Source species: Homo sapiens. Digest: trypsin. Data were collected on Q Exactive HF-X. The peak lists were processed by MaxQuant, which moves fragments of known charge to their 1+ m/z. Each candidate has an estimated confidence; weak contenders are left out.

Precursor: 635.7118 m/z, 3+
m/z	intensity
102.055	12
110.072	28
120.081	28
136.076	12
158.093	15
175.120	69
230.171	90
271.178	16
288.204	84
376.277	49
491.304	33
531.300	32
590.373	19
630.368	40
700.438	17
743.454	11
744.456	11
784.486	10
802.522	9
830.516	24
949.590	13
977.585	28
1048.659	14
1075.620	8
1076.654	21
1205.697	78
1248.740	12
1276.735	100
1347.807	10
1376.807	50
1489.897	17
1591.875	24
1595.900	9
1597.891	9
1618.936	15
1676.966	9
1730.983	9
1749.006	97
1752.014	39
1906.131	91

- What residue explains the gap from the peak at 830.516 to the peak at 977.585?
  Observed 147.069, residue mass 147.068, matched to phenylalanine (F).

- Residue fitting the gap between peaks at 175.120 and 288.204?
  The gap is 113.084, which matches leucine or isoleucine (L/I), residue mass 113.084.

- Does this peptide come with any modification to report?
  Yes, it bears a TMT 6/10/11-plex tag on the N-terminus and a TMT 6/10/11-plex tag on K3.

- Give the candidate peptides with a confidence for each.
  (+229.16)-GGK(+229.16)EFVEAVLELR
Reliability: high, 99%

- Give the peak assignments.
  102.055 [imm(E)], 120.081 [imm(F)], 158.093 [y(1)-NH3], 175.120 [y(1)], 230.171 [cleaved tag], 271.178 [y(2)-NH3], 288.204 [y(2)], 700.438 [y(6)], 802.522 [a(4)], 830.516 [b(4)], 949.590 [a(5)], 977.585 [b(5)], 1048.659 [a(6)], 1075.620 [y(9)], 1076.654 [b(6)], 1205.697 [b(7)], 1248.740 [a(8)], 1276.735 [b(8)], 1618.936 [y(12)]

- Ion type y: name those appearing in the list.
  y1, y2, y6, y9 and y12.

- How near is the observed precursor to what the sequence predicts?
  Compared with the calculated m/z (635.7118), the error amounts to -0.1 ppm.

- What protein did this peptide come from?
  Core histone macro-H2A.1 (MACROH2A1, O75367), residues 234 to 246.